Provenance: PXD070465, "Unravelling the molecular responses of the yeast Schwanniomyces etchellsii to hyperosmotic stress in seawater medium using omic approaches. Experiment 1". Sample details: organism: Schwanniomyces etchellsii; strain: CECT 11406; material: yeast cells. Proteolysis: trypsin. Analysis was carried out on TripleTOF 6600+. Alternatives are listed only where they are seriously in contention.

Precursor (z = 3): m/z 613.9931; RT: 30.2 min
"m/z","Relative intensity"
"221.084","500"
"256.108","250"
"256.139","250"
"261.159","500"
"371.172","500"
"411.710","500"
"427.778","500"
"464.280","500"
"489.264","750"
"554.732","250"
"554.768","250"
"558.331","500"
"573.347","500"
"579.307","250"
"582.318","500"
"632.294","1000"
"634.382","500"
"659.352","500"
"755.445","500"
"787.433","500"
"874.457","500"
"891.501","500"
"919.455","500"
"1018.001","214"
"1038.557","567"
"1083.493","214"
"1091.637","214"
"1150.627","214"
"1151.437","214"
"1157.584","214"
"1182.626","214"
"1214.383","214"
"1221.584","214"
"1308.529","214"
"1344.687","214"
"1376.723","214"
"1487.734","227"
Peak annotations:
y4: 464.280
y6 +GI: 634.382
y9 +FQE: 1038.557
b6: 632.294
y8-NH3: 874.457
Assignment: YAPTAQVAFQEGIFLGK
Match probability: 90%
Modifications: none
Elemental formula: C87H130N20O24
Monoisotopic mass: 1838.9567 Da
Mass error: +0.4 ppm
Explained intensity: 21%
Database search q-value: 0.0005